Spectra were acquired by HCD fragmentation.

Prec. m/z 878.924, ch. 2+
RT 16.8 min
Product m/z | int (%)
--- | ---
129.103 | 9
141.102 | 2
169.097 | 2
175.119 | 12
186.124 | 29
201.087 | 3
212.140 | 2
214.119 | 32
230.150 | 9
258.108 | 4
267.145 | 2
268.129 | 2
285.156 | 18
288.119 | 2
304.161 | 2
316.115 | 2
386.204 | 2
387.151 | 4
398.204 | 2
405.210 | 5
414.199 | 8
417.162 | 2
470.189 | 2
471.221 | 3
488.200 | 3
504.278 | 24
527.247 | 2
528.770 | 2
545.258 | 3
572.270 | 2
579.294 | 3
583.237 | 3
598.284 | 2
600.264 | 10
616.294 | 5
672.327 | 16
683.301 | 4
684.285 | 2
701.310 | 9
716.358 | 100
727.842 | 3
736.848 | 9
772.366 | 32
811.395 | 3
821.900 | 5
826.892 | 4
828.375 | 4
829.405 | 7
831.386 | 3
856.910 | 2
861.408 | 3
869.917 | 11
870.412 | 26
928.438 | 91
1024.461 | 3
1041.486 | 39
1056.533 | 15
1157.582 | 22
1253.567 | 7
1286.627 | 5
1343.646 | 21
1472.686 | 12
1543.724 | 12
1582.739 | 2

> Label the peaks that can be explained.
{"175.12": "y1 +R", "304.16": "y2 +E", "405.21": "y3 +T", "504.28": "y4 +V", "716.36": "y6 +PD", "831.39": "y7 +D", "928.44": "y8 +P", "1056.53": "y9 +K", "528.77": "y9(2+)", "1157.58": "y10 +T", "579.29": "y10(2+)", "1286.63": "y11 +E", "1343.65": "y12 +G", "672.33": "y12(2+)", "1472.69": "y13 +E", "736.85": "y13(2+)", "1543.72": "y14 +A", "772.37": "y14(2+)", "821.90": "y15(2+) +V", "214.12": "b2 +NV", "285.16": "b3 +A", "414.20": "b4 +E", "471.22": "b5 +G", "600.26": "b6 +E", "701.31": "b7 +T", "829.41": "b8 +K", "1041.49": "b10 +PD", "1253.57": "b12 +PD", "1582.74": "b15 +VTE", "727.84": "y13-H2O(2+)", "267.15": "b3-H2O", "268.13": "b3-NH3", "583.24": "b6-NH3", "683.30": "b7-H2O", "684.29": "b7-NH3", "811.40": "b8-H2O", "1024.46": "b10-NH3", "186.12": "a2", "386.20": "a4", "572.27": "a6", "869.92": "prec-H2O(2+)", "870.41": "prec-NH3(2+)", "201.09": "AE internal", "212.14": "TK-H2O internal", "230.15": "TK internal", "258.11": "AEG internal", "288.12": "GET internal", "316.12": "EGE internal", "387.15": "AEGE internal", "417.16": "EGET internal"}

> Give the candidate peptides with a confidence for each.
* NVAEGETKPDPDVTER, 99%

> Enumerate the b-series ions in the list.
b2, b3, b4, b5, b6, b7, b8, b10, b12 and b15.